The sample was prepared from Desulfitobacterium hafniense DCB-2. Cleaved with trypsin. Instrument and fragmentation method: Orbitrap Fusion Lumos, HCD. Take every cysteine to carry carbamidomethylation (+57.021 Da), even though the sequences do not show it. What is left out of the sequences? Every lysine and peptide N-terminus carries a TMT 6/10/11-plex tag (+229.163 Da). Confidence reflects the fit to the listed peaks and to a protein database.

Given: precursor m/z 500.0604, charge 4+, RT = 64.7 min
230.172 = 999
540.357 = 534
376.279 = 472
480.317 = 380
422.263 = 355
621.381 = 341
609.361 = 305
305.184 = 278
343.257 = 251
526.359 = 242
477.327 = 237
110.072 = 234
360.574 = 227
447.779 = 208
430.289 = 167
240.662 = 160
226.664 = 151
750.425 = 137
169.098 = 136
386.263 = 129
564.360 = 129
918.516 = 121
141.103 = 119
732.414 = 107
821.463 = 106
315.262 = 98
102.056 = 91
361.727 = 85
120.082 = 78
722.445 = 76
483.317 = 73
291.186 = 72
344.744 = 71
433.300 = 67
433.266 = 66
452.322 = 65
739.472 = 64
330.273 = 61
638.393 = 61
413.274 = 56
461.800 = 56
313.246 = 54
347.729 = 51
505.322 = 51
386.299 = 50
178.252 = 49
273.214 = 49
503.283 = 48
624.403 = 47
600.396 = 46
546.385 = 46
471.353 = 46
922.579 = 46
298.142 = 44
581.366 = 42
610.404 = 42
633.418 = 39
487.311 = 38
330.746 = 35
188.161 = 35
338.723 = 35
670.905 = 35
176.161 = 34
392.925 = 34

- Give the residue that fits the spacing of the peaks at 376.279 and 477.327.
  That is a gap of 101.048, so it matches threonine (T) (residue mass 101.048).

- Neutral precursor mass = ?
  The calculation (m/z − 1.00728) × 4 returns 1996.212 Da.

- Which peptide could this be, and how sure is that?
    LHELKPAQ[Deamidated]GSTK (confidence 99%)

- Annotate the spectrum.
  - 230.172: whole tag
- 540.357: b5^2
- 376.279: y1
- 480.317: b2
- 621.381: y4
- 609.361: b3
- 305.184: b3^2
- 343.257: b1
- 526.359: int KPA
- 477.327: y2
- 110.072: imm. H
- 360.574: b5^3
- 240.662: b2^2
- 750.425: y5
- 169.098: int PA
- 564.360: y3
- 918.516: y7
- 141.103: int PA-CO
- 732.414: y5-H2O
- 821.463: y6
- 315.262: a1
- 102.056: imm. E
- 361.727: b4^2
- 722.445: b4
- 452.322: a2
- 638.393: y8^2
- 624.403: b7^2
- 600.396: int ELK
- 471.353: int LK
- 298.142: int PAQ[Deamidated]
- 581.366: a3
- 392.925: b6^3

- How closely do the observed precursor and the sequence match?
  The deviation from the calculated m/z of 500.0554 is +10.0 ppm.

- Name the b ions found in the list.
  b1, b2, b3, b4, b5, b6 and b7.